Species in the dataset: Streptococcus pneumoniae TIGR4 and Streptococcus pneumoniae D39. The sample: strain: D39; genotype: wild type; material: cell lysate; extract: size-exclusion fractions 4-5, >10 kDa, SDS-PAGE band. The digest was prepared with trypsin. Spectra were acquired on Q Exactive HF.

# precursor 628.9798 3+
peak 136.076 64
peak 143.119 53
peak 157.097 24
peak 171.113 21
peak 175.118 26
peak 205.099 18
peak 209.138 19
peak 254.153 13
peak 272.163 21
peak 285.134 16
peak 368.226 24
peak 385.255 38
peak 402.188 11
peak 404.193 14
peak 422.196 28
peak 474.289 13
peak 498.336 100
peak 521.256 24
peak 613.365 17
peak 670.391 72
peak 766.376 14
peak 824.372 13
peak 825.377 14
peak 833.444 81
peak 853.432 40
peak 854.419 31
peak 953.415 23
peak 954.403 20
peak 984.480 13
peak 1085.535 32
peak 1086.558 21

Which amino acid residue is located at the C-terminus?
Arginine, symbol R.

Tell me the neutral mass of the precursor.
1883.918 Da, the result of (m/z minus 1.00728) times 3.

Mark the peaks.
y4+ 498.336 | y7+ 833.444 | y6+ 670.391 | imm. Y 136.076 | y3+ 385.255 | b3+ 422.196 | y1+ 175.118 | b4+ 521.256 | y3-NH3+ 368.226 | b8+ 953.415 | y5+ 613.365 | b2+ 285.134 | b7+ 824.372

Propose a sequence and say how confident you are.
FHHVSTDEVYGDLPLR
Reliability: confident